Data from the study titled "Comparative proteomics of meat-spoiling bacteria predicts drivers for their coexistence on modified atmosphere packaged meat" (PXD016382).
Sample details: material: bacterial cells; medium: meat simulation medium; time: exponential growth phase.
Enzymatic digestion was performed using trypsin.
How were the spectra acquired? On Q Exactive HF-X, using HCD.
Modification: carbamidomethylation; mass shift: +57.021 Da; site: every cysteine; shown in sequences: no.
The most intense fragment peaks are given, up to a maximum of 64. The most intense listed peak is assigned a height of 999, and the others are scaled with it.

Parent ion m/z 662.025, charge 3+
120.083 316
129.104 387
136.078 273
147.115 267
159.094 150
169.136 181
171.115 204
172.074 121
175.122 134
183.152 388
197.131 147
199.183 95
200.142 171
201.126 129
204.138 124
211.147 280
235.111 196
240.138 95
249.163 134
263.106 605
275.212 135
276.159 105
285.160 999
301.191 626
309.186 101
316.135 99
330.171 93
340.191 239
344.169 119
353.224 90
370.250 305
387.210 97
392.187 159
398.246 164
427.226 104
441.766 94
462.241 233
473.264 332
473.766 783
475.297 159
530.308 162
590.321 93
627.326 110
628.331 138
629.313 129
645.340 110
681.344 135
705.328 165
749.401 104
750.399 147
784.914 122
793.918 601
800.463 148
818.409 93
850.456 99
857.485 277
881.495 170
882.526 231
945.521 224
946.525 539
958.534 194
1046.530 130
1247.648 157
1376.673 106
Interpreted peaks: 129.104 -> y1-H2O, 147.115 -> y1, 159.094 -> W immonium, 171.115 -> b2, 275.212 -> y2, 285.160 -> b3, 330.171 -> IES internal, 340.191 -> PIE internal, 370.250 -> a4, 398.246 -> b4, 427.226 -> PIES internal, 475.297 -> y4, 590.321 -> y5, 784.914 -> y14-H2O++, 793.918 -> y14++, 800.463 -> y7, 850.456 -> y15++, 857.485 -> y8, 958.534 -> y9, 1247.648 -> y11
Best hit: IGNLPIESW[Oxidation]TGPLDAEKK, 0.75